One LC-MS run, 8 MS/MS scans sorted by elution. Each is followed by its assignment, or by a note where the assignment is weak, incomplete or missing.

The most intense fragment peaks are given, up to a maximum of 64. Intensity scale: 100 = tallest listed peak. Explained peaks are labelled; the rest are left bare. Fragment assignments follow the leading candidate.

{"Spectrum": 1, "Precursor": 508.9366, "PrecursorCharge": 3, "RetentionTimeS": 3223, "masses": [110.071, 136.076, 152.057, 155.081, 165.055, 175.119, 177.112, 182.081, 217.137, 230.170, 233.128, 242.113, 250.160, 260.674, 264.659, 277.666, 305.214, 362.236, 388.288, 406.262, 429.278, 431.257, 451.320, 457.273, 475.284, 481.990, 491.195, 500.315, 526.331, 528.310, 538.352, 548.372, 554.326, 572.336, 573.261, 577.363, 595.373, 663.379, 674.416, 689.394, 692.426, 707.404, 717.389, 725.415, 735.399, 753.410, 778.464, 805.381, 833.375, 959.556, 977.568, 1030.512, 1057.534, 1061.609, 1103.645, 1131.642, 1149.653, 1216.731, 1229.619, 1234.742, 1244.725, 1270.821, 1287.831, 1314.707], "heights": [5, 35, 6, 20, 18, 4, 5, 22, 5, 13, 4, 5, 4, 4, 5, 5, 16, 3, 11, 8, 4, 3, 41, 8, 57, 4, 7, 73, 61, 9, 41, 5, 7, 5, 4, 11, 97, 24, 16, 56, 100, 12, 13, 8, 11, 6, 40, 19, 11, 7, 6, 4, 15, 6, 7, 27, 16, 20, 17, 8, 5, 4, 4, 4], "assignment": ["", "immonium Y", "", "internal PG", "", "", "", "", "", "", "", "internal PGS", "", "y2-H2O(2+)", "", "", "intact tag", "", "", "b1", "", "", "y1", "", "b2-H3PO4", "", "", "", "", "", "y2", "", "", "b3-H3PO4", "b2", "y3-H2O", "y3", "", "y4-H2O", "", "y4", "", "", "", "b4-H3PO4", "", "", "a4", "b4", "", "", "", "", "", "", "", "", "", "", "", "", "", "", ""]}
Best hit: (+304.21)-TS(+79.97)PYPGSK(+304.21) - 99%

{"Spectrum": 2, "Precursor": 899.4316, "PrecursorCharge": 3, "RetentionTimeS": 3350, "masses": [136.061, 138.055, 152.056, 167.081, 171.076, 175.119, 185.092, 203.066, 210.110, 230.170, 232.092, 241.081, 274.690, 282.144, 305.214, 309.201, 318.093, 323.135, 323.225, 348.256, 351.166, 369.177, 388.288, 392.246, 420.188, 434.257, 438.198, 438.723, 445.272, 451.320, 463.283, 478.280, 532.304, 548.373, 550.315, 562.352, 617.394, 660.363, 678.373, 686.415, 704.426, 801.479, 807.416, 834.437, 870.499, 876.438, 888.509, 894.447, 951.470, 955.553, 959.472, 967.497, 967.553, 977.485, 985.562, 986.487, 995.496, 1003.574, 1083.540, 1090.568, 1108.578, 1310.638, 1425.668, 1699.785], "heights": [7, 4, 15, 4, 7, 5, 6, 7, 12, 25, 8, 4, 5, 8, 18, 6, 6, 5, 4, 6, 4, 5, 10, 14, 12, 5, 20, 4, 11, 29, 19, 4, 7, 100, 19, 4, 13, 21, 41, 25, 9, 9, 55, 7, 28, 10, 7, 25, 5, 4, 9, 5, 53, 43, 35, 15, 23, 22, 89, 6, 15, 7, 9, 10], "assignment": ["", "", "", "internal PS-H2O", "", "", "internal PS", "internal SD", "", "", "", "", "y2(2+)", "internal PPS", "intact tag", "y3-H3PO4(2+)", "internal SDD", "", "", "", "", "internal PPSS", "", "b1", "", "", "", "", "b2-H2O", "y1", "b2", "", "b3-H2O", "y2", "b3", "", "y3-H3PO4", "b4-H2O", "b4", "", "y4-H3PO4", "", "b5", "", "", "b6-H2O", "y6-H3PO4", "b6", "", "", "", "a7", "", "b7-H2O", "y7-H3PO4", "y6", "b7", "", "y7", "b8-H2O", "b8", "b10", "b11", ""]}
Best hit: (+304.21)-SASQESTLSDDSTPPSSS(+79.97)PK(+304.21) - 99%

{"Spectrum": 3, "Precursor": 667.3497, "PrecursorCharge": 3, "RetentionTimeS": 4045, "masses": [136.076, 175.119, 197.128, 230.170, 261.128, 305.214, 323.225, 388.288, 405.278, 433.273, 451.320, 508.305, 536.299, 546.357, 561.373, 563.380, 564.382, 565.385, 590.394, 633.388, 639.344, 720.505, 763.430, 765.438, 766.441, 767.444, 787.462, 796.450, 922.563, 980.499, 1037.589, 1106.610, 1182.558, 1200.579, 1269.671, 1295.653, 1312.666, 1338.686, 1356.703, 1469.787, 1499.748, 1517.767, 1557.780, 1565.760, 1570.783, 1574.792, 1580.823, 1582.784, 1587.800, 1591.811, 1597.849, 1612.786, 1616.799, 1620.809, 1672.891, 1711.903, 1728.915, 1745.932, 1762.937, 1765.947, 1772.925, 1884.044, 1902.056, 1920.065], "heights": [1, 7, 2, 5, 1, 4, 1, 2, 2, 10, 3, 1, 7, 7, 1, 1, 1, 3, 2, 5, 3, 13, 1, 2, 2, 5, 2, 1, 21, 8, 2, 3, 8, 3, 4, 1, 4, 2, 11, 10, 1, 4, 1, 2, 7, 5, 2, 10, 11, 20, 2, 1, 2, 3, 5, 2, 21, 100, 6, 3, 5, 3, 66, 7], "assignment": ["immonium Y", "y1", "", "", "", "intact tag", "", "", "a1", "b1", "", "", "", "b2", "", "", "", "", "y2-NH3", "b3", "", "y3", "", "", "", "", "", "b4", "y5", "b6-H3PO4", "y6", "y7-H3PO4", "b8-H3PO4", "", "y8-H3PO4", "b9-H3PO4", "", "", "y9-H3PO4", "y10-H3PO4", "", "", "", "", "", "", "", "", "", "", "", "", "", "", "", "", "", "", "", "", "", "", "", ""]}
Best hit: (+304.21)-QLSYS(+79.97)DSDLK(+304.21)R - 99%

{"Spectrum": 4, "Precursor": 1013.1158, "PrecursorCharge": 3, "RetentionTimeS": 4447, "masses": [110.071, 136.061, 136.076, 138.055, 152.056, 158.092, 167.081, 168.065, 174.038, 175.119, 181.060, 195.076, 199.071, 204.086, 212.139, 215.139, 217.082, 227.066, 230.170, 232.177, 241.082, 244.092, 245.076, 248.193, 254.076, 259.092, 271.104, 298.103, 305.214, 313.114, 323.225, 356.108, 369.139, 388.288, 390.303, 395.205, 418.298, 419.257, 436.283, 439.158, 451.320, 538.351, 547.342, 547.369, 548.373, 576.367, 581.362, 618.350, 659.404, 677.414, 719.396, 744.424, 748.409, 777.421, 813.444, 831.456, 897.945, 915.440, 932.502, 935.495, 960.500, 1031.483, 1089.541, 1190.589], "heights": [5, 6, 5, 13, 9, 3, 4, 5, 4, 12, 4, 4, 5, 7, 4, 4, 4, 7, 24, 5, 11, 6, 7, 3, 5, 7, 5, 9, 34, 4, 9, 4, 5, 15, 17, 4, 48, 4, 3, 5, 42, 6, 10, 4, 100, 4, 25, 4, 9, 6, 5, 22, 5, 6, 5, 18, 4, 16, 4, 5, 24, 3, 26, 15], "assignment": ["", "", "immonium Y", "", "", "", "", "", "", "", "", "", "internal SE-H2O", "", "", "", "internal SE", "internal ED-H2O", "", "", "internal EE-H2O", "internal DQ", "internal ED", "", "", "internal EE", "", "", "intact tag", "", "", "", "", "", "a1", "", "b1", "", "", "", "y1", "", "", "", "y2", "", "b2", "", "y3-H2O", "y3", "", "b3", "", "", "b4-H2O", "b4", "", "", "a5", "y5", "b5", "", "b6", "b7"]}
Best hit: (+304.21)-IYYSEETSS(+79.97)DQGNEDEEEPK(+304.21) - 55%; or (+304.21)-IYYSEETS(+79.97)SDQGNEDEEEPK(+304.21) - 45%
Same sequence; the site is what is uncertain.

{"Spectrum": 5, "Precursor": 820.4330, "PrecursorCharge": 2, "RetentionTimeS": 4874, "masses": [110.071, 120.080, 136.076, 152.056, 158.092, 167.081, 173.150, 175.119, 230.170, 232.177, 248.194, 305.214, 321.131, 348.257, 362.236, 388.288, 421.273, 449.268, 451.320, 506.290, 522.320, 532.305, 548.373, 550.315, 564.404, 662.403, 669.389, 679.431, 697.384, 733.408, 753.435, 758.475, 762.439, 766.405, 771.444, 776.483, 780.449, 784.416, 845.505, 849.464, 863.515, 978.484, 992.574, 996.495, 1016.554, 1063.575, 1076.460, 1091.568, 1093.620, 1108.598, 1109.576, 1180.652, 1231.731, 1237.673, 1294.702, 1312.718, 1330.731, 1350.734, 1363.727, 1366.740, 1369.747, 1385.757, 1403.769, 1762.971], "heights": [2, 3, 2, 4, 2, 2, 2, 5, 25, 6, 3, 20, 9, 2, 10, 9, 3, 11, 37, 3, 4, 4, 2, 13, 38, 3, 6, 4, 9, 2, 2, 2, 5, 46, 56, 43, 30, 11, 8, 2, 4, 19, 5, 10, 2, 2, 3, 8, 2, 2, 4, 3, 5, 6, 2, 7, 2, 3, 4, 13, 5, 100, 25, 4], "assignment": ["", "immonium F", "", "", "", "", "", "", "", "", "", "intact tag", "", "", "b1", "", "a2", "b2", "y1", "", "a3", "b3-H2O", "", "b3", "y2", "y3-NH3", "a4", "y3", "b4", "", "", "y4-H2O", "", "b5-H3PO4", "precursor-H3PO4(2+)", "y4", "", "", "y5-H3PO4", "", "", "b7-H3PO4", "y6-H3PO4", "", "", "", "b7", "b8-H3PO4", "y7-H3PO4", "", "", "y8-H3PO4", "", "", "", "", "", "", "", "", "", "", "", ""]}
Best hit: (+304.21)-GSTFS(+79.97)PDLK(+304.21) - 99%

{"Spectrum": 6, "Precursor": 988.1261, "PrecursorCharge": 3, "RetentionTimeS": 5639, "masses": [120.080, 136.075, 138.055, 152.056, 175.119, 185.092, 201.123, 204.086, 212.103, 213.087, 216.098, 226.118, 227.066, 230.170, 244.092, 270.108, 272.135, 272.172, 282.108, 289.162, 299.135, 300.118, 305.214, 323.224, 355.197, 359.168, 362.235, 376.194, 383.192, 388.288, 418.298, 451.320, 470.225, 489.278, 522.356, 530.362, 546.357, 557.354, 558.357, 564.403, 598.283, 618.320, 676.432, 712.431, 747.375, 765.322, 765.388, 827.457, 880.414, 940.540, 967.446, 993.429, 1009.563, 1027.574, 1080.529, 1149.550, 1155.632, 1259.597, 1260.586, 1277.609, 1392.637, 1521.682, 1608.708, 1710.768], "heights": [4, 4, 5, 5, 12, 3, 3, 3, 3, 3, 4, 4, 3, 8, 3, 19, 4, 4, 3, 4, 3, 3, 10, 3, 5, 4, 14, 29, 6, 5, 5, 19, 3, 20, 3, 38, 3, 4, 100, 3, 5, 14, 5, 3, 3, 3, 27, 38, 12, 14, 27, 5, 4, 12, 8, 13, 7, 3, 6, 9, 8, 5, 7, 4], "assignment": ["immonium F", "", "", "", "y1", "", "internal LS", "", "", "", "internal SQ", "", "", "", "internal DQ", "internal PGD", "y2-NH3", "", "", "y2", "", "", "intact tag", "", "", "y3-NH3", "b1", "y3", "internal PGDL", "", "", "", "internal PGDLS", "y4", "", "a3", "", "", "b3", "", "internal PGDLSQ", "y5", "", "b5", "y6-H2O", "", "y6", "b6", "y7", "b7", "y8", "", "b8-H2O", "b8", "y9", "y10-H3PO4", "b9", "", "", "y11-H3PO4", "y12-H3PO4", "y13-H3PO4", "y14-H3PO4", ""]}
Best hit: (+304.21)-GPVPGDLSQTSEDQS(+79.97)LSDFEISNR - 99%

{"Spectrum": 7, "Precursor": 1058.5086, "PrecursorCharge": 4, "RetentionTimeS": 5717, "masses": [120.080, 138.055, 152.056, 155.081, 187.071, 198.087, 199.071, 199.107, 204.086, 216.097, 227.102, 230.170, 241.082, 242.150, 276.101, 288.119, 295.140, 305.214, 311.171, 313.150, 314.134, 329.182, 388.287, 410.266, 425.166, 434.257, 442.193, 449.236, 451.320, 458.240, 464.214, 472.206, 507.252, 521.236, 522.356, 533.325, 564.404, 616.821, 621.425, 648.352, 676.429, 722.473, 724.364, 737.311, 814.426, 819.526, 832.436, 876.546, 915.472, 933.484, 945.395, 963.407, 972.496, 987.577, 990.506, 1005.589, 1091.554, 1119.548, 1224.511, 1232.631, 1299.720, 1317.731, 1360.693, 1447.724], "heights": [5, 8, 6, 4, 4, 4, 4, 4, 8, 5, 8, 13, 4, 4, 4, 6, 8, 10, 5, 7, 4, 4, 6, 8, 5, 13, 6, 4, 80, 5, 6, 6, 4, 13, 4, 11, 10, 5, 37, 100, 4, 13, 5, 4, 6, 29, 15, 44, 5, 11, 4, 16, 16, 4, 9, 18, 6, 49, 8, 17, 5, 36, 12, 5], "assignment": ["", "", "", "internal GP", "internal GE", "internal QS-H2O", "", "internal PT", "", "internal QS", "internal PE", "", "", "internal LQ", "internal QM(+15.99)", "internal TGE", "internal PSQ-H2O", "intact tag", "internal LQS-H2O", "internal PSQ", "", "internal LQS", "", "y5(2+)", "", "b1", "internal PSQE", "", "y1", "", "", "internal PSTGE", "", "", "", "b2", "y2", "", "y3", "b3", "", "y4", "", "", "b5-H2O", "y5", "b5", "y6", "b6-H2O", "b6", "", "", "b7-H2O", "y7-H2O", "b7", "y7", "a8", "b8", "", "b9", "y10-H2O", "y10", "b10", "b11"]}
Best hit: (+304.21)-EVDPSTGELQSLQM(+15.99)PES(+79.97)EGPSSLDPSQEGPTGLK(+304.21) - 35%; or (+304.21)-EVDPSTGELQSLQM(+15.99)PESEGPS(+79.97)SLDPSQEGPTGLK(+304.21) - 30%; or (+304.21)-EVDPSTGELQSLQM(+15.99)PESEGPSS(+79.97)LDPSQEGPTGLK(+304.21) - 30%
Same sequence; the site is what is uncertain.

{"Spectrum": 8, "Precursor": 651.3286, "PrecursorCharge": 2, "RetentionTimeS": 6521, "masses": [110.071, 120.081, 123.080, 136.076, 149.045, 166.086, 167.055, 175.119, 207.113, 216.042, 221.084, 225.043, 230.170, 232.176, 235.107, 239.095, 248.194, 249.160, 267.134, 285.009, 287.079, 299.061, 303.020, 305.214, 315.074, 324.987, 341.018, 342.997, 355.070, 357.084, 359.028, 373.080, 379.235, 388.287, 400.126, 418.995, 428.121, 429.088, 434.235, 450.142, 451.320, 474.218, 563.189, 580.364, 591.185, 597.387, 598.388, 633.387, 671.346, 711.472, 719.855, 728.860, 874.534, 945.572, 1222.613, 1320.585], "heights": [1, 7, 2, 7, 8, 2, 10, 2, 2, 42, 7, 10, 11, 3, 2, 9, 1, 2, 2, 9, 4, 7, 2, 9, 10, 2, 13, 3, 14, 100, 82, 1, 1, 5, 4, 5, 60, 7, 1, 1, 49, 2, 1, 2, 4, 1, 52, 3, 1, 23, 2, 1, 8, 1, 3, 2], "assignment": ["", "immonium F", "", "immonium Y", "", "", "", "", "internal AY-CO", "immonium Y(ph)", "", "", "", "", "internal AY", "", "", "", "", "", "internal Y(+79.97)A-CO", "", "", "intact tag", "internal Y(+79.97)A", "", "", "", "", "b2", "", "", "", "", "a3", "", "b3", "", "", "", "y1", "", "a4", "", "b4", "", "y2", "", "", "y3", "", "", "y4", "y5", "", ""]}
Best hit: (+42.01)-AY(+79.97)AYLFK(+304.21) - 99%

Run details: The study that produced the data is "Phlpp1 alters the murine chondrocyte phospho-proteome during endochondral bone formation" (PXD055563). The sample was taken from Mus musculus. Recorded for this sample: material: chondrocytes; extract: phosphopeptide enriched (Fe-NTA); fraction: 10. The protease here was trypsin. Measured on Orbitrap Fusion Lumos.